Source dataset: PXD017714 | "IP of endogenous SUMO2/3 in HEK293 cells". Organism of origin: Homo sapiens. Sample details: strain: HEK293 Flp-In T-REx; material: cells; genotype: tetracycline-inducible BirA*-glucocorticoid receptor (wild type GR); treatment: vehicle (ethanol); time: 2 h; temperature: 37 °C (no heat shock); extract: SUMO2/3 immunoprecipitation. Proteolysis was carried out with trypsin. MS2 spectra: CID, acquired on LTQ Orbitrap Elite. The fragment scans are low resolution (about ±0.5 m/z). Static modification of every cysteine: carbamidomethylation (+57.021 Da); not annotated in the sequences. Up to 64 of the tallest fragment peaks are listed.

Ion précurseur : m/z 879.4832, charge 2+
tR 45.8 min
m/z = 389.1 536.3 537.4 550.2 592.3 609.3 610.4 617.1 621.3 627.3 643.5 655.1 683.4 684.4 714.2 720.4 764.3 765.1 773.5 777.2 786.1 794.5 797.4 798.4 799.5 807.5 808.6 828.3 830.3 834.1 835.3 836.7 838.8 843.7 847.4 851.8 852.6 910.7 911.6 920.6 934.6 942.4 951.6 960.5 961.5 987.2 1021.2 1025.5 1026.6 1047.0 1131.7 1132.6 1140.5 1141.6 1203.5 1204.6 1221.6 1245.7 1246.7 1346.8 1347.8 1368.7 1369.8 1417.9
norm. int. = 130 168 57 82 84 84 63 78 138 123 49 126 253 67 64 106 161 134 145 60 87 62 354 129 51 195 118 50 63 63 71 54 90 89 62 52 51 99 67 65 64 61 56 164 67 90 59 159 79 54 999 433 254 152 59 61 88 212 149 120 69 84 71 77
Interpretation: VLQATNPNLSVADFLR
Confidence: confident, 99%
Modified residues: none | Formula: C78H128N22O24 | Calculated mass: 1756.9472 Da | Precursor mass error: +2.7 ppm | Measured neutral mass: 1756.952 Da
Annotated peaks:
* 550.2 = y4
* 609.3 = b6-H2O
* 621.3 = y5
* 627.3 = b6
* 720.4 = y6
* 773.5 = y14++
* 807.5 = y7
* 808.6 = y7 isotope
* 920.6 = y8
* 934.6 = b9-NH3
* 951.6 = b9
* 1131.7 = y10
* 1132.6 = y10 isotope
* 1245.7 = y11
* 1246.7 = y11 isotope
* 1346.8 = y12
* 1347.8 = y12 isotope
* 1417.9 = y13